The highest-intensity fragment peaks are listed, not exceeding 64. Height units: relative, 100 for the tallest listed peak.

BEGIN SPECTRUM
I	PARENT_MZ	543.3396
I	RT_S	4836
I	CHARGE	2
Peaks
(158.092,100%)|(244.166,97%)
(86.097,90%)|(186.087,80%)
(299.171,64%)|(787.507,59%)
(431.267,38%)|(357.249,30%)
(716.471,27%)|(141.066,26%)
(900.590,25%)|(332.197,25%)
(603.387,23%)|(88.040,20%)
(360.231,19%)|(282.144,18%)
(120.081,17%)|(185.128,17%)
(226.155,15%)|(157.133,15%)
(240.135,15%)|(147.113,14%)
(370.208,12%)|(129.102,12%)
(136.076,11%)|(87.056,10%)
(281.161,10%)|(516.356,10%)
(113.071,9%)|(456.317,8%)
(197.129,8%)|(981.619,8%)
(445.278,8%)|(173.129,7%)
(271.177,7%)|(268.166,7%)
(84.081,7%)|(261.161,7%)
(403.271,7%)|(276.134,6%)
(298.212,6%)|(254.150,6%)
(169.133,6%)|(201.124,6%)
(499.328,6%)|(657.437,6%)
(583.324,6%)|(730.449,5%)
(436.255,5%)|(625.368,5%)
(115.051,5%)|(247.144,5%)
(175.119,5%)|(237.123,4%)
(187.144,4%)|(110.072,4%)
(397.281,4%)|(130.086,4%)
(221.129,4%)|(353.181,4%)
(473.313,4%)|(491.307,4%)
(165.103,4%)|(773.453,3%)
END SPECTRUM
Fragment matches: 147.113 y1 +K; 244.166 y2 +P; 357.249 y3 +L; 456.317 y4 +V; 603.387 y5 +F; 716.471 y6 +L; 787.507 y7 +A; 900.590 y8 +L; 186.087 b2 +NA; 299.171 b3 +L; 370.208 b4 +A; 129.102 y1-H2O; 130.086 y1-NH3; 226.155 y2-H2O; 281.161 b3-H2O; 282.144 b3-NH3; 353.181 b4-NH3; 87.056 a1; 158.092 a2; 271.177 a3; 157.133 internal-AL-CO; 185.128 internal-AL; 247.144 internal-FV; 261.161 internal-LF; 298.212 internal-LAL; 332.197 internal-ALF; 360.231 internal-LFV; 431.267 internal-ALFV; 445.278 internal-LALF; 473.313 internal-LFVL; 84.081 imm(K-NH3); 86.097 imm(L/I); 120.081 imm(F)
Peptide: NALALFVLPK (prob. 99%)
PTMs: none
Theoretical neutral mass: 1084.6645 Da
Protein: Thyroxine-binding globulin (SERPINA7, P05543)
Measured neutral mass: 1084.665 Da

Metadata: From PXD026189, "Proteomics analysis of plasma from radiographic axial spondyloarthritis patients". Sampled organism(s): Homo sapiens. Sample conditions: material: depleted plasma; treatment: adalimumab; clinical group: axial spondyloarthritis, non-responder. Protein digestion was performed with trypsin. Recorded on Q Exactive HF.